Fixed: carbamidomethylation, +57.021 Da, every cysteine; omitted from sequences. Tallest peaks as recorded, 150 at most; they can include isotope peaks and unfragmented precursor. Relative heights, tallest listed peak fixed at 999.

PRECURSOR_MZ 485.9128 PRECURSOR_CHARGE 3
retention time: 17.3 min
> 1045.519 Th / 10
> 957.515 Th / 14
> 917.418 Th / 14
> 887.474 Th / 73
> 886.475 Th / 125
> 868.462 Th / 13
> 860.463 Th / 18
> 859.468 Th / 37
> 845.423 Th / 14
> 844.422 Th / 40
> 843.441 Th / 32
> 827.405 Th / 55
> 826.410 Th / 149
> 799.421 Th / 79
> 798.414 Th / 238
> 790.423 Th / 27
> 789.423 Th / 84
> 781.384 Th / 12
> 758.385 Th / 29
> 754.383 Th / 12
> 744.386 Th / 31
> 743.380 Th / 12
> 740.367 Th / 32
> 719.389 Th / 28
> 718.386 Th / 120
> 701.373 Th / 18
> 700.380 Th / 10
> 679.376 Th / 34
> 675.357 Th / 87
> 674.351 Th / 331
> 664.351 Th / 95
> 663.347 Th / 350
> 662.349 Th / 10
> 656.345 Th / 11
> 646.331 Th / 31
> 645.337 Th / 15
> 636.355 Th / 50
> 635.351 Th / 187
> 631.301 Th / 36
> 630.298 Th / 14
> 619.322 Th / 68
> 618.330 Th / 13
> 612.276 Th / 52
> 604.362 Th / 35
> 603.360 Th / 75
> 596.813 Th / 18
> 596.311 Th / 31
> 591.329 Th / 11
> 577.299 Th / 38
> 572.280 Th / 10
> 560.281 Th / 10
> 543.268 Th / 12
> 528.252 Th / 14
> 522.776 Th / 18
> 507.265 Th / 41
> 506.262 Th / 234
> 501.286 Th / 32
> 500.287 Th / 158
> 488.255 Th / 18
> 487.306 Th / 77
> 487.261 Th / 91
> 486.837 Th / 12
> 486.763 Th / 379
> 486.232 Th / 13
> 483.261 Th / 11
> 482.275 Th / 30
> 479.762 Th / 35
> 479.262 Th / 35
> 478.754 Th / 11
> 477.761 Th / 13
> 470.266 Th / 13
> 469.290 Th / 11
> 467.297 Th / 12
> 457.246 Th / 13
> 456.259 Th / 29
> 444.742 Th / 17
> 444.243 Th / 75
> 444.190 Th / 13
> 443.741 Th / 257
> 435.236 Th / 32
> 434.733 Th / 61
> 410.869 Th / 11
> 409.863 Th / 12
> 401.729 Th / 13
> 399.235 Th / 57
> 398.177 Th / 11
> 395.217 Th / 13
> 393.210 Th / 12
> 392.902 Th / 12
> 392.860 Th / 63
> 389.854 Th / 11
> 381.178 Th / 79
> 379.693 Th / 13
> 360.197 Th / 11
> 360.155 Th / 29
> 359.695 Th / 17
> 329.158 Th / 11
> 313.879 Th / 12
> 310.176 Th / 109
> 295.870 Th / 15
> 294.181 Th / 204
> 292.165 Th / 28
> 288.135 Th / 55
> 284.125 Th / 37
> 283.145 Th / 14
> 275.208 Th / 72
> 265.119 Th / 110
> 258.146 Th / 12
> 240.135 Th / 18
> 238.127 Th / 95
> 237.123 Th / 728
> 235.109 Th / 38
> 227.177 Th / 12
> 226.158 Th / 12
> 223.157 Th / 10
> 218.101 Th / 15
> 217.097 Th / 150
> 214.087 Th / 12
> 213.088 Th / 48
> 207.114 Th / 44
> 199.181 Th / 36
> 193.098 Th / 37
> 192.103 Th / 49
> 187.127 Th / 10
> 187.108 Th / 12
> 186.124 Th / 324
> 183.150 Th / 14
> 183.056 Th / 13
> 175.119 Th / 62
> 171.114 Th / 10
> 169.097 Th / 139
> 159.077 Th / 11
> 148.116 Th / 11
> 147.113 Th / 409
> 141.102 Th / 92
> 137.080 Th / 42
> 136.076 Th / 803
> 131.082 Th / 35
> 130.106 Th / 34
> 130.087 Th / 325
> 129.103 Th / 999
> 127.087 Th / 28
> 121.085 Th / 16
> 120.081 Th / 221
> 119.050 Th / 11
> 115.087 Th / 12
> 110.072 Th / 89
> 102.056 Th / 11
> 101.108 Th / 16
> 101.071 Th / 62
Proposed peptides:
#1 TYFSAPAN[+0.9840]GRDKK 0.99
PTMs: deamidation on N8
Precursor mass error: +0.8 ppm
Share of listed intensity explained: 48%
Organism: Homo sapiens
Order not shown by the fragments: T1-Y2, G9-D11
Peak labels: immonium K (101.108), immonium F (120.081), immonium F iso1 (121.085), y1-H2O (129.103), y1-NH3 (130.087), y1-H2O iso1 (130.106), immonium Y (136.076), immonium Y iso1 (137.080), y1 (147.113), y1 iso1 (148.116), y3-NH3²⁺ (187.108), a2 (237.123), a2 iso1 (238.127), int APA (240.135), b2 (265.119), y2 (275.208), int PAN[+0.9840] (284.125), int N[+0.9840]GR (329.158), y6²⁺ (359.695), y6²⁺ iso1 (360.197), y7²⁺ (395.217), y8-H2O²⁺ (434.733), y8-H2O²⁺ iso1 (435.236), y8²⁺ (443.741), y8²⁺ iso1 (444.243), y8²⁺ iso2 (444.742), y9²⁺ (479.262), y9²⁺ iso1 (479.762), y10²⁺ (522.776), y11²⁺ (596.311), y11²⁺ iso1 (596.813), y5 (603.360), y5 iso1 (604.362), int PAN[+0.9840]GRD (612.276), y6-H2O (700.380), y6 (718.386), y6 iso1 (719.389), y7 (789.423), y7 iso1 (790.423), y8-H2O (868.462), y8 (886.475), y8 iso1 (887.474), y9 (957.515)

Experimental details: The sample comes from Homo sapiens. Sample conditions: material: lung tissue; clinical group: adjacent non-tumor lung; method: label-free LC-MS/MS, Q Exactive, basic reversed-phase fractionation; fraction: bRPLC fraction 07. Digestion protease: trypsin. How were the ions fragmented? By HCD.